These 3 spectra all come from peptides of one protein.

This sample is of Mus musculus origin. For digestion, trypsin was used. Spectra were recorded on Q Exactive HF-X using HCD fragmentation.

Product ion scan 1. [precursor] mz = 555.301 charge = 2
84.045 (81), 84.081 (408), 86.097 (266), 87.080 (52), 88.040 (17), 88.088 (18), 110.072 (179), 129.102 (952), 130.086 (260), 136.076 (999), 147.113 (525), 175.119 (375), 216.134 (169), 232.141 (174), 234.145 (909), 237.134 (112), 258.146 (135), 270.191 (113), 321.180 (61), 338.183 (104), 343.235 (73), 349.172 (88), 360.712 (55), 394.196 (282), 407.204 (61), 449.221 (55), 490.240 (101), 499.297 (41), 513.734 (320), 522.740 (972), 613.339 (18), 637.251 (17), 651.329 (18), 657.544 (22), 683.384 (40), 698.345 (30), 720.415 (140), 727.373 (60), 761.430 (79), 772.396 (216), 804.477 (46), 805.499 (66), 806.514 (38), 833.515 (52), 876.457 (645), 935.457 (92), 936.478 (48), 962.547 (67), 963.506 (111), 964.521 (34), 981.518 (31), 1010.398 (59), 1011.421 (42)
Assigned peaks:
84.08 → imm(K-NH3)
88.04 → imm(D)
129.10 → a2
130.09 → y1-NH3
136.08 → imm(Y)
147.11 → y1
216.13 → y2-H2O
234.15 → y2
349.17 → y3
499.30 → b5
761.43 → b7
876.46 → b8
936.48 → y8-NH3
Top candidate: VGRVSVYDSK
Posterior probability: 99%
Alternative assignments: none close

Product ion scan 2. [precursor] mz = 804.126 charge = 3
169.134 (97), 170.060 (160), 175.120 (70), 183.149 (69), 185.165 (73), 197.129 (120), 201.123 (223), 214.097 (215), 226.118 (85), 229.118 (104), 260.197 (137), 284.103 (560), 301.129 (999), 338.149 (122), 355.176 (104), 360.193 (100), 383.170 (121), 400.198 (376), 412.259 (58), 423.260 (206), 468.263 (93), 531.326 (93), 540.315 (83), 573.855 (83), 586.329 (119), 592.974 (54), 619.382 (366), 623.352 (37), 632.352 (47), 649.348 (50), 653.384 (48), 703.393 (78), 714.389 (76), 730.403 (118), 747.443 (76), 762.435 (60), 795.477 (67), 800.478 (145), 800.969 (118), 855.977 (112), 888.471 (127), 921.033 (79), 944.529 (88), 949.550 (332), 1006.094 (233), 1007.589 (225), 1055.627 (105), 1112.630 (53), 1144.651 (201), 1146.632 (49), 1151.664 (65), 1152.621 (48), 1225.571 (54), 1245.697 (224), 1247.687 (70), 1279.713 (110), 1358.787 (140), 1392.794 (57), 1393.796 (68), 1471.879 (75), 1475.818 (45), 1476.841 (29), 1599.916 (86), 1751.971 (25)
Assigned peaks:
169.13 → int PV-CO
197.13 → int PV
226.12 → int QP
260.20 → y2
284.10 → b2-NH3
301.13 → b2
360.19 → int PVY
383.17 → b3-NH3
400.20 → b3
423.26 → y3
619.38 → y5
623.35 → y10^2
730.40 → y6-NH3
747.44 → y6
800.48 → y14^2
855.98 → y15-NH3^2
921.03 → y16^2
949.55 → y17^2
1006.09 → y18^2
1007.59 → y8
1055.63 → y19^2
1112.63 → y20^2
1144.65 → y9
1245.70 → y10
1358.79 → y11
1471.88 → y12
1599.92 → y14
Top candidate: WNVLGLQGALLTHFLQPVYLK
Posterior probability: 99%
Alternative assignments: none close

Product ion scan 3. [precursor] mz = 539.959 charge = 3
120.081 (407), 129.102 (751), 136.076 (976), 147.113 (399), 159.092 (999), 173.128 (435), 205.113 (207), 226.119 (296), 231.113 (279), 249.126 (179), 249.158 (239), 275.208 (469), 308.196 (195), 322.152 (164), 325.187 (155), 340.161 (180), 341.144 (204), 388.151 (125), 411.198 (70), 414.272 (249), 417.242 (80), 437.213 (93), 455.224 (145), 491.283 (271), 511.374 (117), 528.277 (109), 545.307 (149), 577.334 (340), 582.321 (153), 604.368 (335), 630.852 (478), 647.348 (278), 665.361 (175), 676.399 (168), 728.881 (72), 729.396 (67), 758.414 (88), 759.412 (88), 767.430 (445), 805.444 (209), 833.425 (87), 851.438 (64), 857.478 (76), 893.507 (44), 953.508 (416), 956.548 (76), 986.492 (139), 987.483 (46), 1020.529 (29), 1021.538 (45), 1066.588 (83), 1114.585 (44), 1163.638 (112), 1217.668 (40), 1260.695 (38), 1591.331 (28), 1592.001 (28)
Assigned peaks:
129.10 → y1-H2O
136.08 → imm(Y)
147.11 → y1
159.09 → imm(W)
275.21 → y2
308.20 → int PPI
340.16 → b4-H2O
341.14 → b4-NH3
437.21 → b5-H2O
455.22 → b5
491.28 → y4
582.32 → y9^2
604.37 → y5
630.85 → y10^2
647.35 → b7-H2O
665.36 → b7
767.43 → y6
833.43 → b8-H2O
851.44 → b8
953.51 → y7
1066.59 → y8
1163.64 → y9
1260.70 → y10
Top candidate: QGATPPIWYLTDKK
Posterior probability: 99%
Alternative assignments: none close

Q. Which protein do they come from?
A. Double-stranded RNA-specific adenosine deaminase (Adar, Q99MU3).

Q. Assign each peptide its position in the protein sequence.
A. QGATPPIWYLTDKK (299-312), WNVLGLQGALLTHFLQPVYLK (992-1012), VGRVSVYDSK (1055-1064).

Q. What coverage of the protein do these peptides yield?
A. They cover 4% of the protein, 45 of its 1178 residues.